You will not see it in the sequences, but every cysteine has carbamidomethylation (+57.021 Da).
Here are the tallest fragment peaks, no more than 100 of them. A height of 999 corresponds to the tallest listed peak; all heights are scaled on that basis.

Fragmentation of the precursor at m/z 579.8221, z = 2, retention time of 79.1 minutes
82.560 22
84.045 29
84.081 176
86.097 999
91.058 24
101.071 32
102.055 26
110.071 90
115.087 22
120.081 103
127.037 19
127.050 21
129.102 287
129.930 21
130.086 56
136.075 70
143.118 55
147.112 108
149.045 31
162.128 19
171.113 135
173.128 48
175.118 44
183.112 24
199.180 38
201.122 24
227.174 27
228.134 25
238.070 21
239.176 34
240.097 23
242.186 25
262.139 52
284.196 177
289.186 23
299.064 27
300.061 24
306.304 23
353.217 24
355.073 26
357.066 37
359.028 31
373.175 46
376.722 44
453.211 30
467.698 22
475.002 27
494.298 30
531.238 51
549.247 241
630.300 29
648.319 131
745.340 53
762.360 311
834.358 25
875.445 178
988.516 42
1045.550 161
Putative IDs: {"IGLLNVGTEDK": "99%"}
Modifications: none
Chemical formula: C50H87N13O18
Error: +0.4 ppm
Explained intensity: 74%
Bonds covered: 8 of 10
Protein's organism: Bacillus atrophaeus
Neutral mass: 1157.630 Da
Stretches of unproven order: G7-E9
Assigned peaks:
mz,ion
147.112,y1
262.139,y2
549.247,y5
648.319,y6
762.360,y7
875.445,y8
1045.550,y10
171.113,b2
284.196,b3
129.102,y1-H2O
130.086,y1-NH3
531.238,y5-H2O
745.340,y7-NH3
494.298,b5-NH3
143.118,a2
199.180,LL-CO internal
227.174,LL internal
228.134,LN internal
84.045,E-H2O immonium
84.081,K-NH3 immonium
86.097,L/I immonium
102.055,E immonium

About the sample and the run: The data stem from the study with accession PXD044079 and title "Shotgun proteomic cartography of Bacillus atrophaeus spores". The sample material stems from Bacillus atrophaeus ATCC 9372. Sample details: strain: ATCC 9372; material: spores; extract: SDS-PAGE single band, trypsin digest. The sample was digested using trypsin. What were the spectra measured on? Q Exactive HF.